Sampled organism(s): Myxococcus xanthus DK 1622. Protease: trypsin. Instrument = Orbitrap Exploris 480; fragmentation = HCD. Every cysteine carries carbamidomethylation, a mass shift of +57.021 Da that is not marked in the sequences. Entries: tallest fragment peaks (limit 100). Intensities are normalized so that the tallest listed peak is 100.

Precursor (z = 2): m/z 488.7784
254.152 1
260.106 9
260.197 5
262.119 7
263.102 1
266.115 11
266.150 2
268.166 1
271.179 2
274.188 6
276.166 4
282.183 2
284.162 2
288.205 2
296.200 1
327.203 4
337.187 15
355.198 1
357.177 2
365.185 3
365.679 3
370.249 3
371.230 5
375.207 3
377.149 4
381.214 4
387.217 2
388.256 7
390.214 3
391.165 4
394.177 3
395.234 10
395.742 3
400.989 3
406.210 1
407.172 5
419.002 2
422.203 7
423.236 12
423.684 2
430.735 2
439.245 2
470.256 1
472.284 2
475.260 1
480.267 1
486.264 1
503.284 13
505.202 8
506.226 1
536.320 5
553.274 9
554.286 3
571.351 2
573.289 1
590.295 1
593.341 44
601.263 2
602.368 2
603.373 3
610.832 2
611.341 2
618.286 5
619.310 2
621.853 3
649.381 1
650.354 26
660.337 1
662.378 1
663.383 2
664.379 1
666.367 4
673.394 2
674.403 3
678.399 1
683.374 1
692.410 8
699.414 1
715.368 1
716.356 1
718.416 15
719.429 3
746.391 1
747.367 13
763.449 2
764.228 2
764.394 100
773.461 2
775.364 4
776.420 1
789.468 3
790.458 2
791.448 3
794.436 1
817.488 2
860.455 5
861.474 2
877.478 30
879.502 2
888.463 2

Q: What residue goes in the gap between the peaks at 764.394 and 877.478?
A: Measured gap 113.084 versus residue mass 113.084: a match to leucine or isoleucine (L/I).

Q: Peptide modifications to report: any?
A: No reportable modification.

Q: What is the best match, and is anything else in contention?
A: VLNFDQLK
Probability: 99%

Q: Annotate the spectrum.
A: y(6) 764.394, y(7) 877.478, y(5) 650.354, y(4) 503.284, y(6)-NH3 747.367, int(NFDQ) 505.202, int(NF) 262.119, y(3) 388.256, y(7)-NH3 860.455, y(3)-NH3 371.230, y(2) 260.197, b(3) 327.203, int(NFD) 377.149, int(FDQ) 391.165, y(7)²⁺ 439.245, int(DQL) 357.177, parent-NH3²⁺ 480.267, y(6)-H2O 746.391, int(FD) 263.102

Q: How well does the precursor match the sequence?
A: Calculation gives m/z 488.7767, hence an error of +3.4 ppm.

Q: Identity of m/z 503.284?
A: At m/z 503.284 the ion is y(4), which denotes the last 4 residues (DQLK), charge 1+.